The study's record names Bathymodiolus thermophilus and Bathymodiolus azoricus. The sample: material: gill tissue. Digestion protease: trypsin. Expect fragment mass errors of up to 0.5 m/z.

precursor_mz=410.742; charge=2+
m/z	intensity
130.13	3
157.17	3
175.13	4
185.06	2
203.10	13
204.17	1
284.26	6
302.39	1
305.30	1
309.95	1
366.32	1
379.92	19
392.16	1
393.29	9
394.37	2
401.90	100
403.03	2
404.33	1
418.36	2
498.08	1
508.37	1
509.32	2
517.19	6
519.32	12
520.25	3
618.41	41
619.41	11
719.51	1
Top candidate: TTVTITGK
Conf.: 99%
Other candidates: n/a
Intensity explained: 77%
Bond coverage: 2 of 7
Order taken from the database: T4-K8
Peak annotations:
y5	519.32
y6	618.41
b2	203.10
y1-NH3	130.13
b3-H2O	284.26
a2	175.13
precursor-H2O²⁺	401.90
y5 M+1	520.25
y6 M+1	619.41